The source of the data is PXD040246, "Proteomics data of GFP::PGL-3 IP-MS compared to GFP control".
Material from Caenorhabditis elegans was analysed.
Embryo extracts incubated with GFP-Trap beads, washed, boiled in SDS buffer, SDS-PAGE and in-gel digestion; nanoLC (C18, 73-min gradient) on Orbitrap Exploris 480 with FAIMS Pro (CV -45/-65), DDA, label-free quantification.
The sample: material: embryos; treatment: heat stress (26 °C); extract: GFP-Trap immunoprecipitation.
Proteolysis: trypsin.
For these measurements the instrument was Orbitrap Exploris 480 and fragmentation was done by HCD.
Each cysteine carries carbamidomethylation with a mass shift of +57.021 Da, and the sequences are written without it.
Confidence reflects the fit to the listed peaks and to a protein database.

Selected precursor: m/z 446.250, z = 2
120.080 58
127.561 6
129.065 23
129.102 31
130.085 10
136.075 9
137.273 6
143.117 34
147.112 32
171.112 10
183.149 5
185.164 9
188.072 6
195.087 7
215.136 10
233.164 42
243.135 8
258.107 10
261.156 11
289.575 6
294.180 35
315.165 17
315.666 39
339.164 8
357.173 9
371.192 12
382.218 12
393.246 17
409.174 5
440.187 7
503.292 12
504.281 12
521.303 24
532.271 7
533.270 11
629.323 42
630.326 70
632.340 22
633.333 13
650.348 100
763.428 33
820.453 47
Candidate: AGIEQVFK
Estimated probability: 99%
Lower-ranked matches: none in contention
Modifications: none
Calculated mass: 890.4862 Da
Share of listed intensity explained: 65%
From protein: Ras-related GTP-binding protein C (ragc-1, G5EGB3)
Location: 323-330
Organism: Caenorhabditis elegans
Order not fixed by the main ion series: none
Peak identities:
imm(F) 120.080
b2 129.065
y1-H2O 129.102
y1-NH3 130.085
internal GI-CO 143.117
y1 147.112
internal GI 171.112
internal IE-CO 215.136
internal IE 243.135
internal EQ 258.107
y4(2+) 261.156
y2 294.180
internal EQV-H2O 339.164
internal EQV 357.173
b4 371.192
y6(2+) 382.218
y3 393.246
y4-H2O 503.292
y4-NH3 504.281
y4 521.303
y5-H2O 632.340
y5 650.348
y6 763.428
y7 820.453